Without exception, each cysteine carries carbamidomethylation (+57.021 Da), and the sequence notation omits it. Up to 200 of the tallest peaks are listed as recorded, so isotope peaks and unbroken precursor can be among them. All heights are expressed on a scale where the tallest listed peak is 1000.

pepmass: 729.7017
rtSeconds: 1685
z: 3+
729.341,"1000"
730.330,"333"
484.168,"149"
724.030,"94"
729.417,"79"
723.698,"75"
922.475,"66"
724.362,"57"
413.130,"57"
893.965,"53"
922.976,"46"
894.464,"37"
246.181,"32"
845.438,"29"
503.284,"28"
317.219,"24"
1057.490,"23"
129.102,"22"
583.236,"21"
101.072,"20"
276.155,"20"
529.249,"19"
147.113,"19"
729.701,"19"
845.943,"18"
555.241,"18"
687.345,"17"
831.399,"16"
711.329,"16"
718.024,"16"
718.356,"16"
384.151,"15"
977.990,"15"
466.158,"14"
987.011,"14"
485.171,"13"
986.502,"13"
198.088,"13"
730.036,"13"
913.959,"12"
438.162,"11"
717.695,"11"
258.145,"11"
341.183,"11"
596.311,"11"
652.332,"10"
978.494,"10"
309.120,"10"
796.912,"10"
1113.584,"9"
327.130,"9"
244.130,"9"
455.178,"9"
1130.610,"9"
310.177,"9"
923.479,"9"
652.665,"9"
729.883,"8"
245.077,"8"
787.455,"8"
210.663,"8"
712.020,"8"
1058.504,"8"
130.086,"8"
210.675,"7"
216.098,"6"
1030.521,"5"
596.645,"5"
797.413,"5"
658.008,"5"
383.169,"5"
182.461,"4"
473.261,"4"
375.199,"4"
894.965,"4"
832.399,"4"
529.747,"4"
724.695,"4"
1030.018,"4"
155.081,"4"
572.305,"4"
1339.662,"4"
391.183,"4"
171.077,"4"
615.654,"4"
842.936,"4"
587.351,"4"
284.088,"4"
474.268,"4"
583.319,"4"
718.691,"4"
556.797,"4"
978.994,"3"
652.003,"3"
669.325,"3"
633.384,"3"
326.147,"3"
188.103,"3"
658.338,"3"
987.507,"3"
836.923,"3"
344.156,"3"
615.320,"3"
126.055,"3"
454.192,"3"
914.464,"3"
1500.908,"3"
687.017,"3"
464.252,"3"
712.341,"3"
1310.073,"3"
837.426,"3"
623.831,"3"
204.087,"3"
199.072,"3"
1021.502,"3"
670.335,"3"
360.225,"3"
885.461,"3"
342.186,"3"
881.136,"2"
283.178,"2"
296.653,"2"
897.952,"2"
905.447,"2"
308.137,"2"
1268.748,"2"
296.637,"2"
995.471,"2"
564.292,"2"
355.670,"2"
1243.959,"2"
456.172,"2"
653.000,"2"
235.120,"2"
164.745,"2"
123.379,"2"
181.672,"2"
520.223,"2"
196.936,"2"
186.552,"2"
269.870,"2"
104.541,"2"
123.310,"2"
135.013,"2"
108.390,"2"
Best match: QSQGPPPRPGKPEGSPSQGGNK (prob. 99%)
Calculated mass: 2186.0828 Da; Error: +0.2 ppm; Cleavages seen: 12 of 21; Neutral mass: 2186.083 Da
Annotated peaks: 147.113 is y1, 375.199 is y4, 188.103 is y4^2+, 687.345 is y7, 831.399 is y9, 1057.490 is y11, 529.249 is y11^2+, 1339.662 is y14, 796.912 is y16^2+, 845.438 is y17^2+, 893.965 is y18^2+, 922.475 is y19^2+, 615.320 is y19^3+, 986.502 is y20^2+, 658.008 is y20^3+, 1030.018 is y21^2+, 687.017 is y21^3+, 216.098 is b2, 344.156 is b3, 1130.610 is b11, 129.102 is y1-18, 130.086 is y1-17, 244.130 is y2-17, 669.325 is y7-18, 836.923 is y17-17^2+, 885.461 is y18-17^2+, 913.959 is y19-17^2+, 977.990 is y20-17^2+, 1021.502 is y21-17^2+, 198.088 is b2-18, 199.072 is b2-17, 326.147 is b3-18, 327.130 is b3-17, 383.169 is b4-18, 384.151 is b4-17, 1113.584 is b11-17, 556.797 is b11-18^2+, 897.952 is b18-18^2+, 101.072 is a1, 723.698 is parent-18^3+, 729.701 is parent^3+, 155.081 is int GP, 283.178 is int PGK, 555.241 is int PEGSPS, 633.384 is int PPRPGK, 529.747 is y11^2+ M+1, 615.654 is y19^3+ M+1, 658.338 is y20^3+ M+1, 670.335 is y7-18 M+1, 724.030 is parent-18^3+ M+1, 724.362 is parent-18^3+ M+2, 724.695 is parent-18^3+ M+3, 730.036 is parent^3+ M+1, 797.413 is y16^2+ M+1, 832.399 is y9 M+1, 837.426 is y17-17^2+ M+1, 845.943 is y17^2+ M+1, 894.464 is y18^2+ M+1, 894.965 is y18^2+ M+2, 914.464 is y19-17^2+ M+1, 922.976 is y19^2+ M+1, 923.479 is y19^2+ M+2, 978.494 is y20-17^2+ M+1, 978.994 is y20-17^2+ M+2, 987.011 is y20^2+ M+1, 987.507 is y20^2+ M+2, 1030.521 is y21^2+ M+1

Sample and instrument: The analysed material came from Homo sapiens. Experimental condition: material: stimulated saliva; extract: LysC and trypsin digest; method: nano-LC C18 reversed phase, Q Exactive HF, top12 DDA HCD. Spectra were acquired by HCD fragmentation.